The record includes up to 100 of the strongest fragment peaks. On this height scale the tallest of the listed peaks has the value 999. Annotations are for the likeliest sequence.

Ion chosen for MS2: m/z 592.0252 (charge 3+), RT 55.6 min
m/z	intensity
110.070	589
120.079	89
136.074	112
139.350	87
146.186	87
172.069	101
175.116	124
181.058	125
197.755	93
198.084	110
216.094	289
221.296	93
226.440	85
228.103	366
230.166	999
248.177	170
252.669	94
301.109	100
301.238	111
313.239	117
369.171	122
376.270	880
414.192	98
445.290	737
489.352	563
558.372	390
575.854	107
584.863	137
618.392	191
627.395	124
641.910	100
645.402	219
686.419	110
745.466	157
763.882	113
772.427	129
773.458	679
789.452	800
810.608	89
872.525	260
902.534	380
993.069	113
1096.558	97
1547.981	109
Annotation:
- GN internal, 172.069
- SQ-H2O internal, 198.084
- SQ internal, 216.094
- whole tag, 230.166
- GNE internal, 301.109
- y1, 376.270
- LGNE internal, 414.192
- b2, 445.290
- y2, 489.352
- b3, 558.372
- y3, 618.392
- b4-H2O, 627.395
- b4, 645.402
- a5, 745.466
- y5-NH3, 772.427
- b5, 773.458
- y5, 789.452
- b6, 872.525
- y6, 902.534
Proposed sequence: SK(+229.16)ISQVLGNEIK(+229.16) [very high]
Intensity explained: 68%; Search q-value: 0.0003

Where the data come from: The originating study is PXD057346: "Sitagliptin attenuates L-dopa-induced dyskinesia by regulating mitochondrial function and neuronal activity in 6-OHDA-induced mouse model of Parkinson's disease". Biological source: Mus musculus. Sample conditions: run type: fraction series; material: striatum; mixed conditions: vehicle + L-dopa and sitagliptin + L-dopa; fraction: fraction 09. Peptides were generated by digestion with trypsin. Precursors were fragmented using HCD; instrument: Orbitrap Exploris 240.